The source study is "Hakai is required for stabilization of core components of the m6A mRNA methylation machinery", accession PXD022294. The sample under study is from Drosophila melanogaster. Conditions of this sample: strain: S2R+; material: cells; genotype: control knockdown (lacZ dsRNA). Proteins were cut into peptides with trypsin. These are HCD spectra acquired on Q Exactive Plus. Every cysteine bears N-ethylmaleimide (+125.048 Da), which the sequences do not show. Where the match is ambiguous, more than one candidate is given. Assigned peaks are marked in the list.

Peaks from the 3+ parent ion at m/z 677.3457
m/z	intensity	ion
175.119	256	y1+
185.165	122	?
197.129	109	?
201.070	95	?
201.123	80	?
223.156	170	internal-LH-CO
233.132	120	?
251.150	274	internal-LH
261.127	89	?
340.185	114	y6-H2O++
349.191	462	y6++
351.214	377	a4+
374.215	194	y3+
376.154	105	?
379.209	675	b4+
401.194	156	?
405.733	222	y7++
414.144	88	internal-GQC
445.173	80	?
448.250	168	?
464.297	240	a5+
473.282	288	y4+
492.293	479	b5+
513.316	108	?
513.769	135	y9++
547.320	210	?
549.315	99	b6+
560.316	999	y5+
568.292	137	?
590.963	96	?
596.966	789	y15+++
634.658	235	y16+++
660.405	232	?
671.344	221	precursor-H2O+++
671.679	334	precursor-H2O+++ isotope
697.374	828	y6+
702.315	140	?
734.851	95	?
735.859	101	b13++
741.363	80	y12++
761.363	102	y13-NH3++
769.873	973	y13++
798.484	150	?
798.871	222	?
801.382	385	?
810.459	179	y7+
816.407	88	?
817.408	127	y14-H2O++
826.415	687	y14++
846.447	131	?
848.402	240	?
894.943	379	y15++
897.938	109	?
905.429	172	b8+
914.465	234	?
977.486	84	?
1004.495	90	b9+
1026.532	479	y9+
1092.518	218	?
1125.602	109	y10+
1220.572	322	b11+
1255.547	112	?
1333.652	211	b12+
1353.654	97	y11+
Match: GALHLGQCVSELHSVAQR [near certain]
Modifications: only the fixed ones
Formula: C86H140N28O27S
Matched intensity: 74%
Backbone bonds with an ion: 14 of 17